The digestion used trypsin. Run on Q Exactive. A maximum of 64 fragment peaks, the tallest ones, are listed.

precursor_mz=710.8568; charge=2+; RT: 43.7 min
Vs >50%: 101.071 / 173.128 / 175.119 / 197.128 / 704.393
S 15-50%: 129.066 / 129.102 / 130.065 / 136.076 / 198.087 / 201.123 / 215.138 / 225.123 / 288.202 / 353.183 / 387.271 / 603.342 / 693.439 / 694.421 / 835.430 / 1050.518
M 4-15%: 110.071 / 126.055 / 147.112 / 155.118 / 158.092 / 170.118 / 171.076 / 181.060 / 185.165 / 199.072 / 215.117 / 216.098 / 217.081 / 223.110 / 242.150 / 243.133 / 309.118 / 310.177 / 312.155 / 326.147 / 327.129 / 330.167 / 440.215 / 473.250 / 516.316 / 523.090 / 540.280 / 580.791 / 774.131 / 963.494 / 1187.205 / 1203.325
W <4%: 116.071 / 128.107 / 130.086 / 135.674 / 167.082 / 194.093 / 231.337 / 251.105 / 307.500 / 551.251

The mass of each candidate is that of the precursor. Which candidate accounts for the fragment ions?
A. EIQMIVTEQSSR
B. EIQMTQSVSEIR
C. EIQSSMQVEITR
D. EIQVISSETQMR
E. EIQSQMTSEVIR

Answer: E (EIQSQMTSEVIR). Matched b and y ions by option: 3 for A, 5 for B, 4 for C, 3 for D and 10 for E.

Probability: 0.99
Peak assignments:
ion	m/z
immonium Q	101.071
y1-NH3	158.092
y1	175.119
a2	215.138
b2-H2O	225.123
b2	243.133
y2	288.202
b3-H2O	353.183
y3	387.271
b4-H2O	440.215
y8-H2O²⁺	473.250
y4	516.316
y10-H2O²⁺	580.791
y5	603.342
y6	704.393
y7	835.430
y8	963.494
y9	1050.518